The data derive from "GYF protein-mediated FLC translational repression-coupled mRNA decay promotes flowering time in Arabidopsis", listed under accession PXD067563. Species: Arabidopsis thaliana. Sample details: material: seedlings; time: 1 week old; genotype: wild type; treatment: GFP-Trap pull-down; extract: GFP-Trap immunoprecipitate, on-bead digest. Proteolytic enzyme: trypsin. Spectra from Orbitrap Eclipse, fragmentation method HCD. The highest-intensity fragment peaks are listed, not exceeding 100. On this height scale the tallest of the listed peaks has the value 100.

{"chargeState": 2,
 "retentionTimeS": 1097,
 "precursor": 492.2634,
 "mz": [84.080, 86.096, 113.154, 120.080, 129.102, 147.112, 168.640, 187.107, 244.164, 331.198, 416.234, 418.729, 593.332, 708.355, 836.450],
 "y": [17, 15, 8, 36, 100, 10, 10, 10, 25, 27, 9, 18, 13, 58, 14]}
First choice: FKDYVSPK, 99%
PTMs: none; Formula: C47H70N10O13; Monoisotopic mass: 982.5124 Da; Mass error: -0.1 ppm; Share of listed intensity explained: 88%; Bonds covered: 6 of 7; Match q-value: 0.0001; Precursor neutral mass: 982.512 Da
Identified fragments:
147.11 → y1
244.16 → y2
331.20 → y3
593.33 → y5
708.36 → y6
836.45 → y7
418.73 → y7^2+
129.10 → y1-H2O
187.11 → internal VS
84.08 → immonium K-NH3
120.08 → immonium F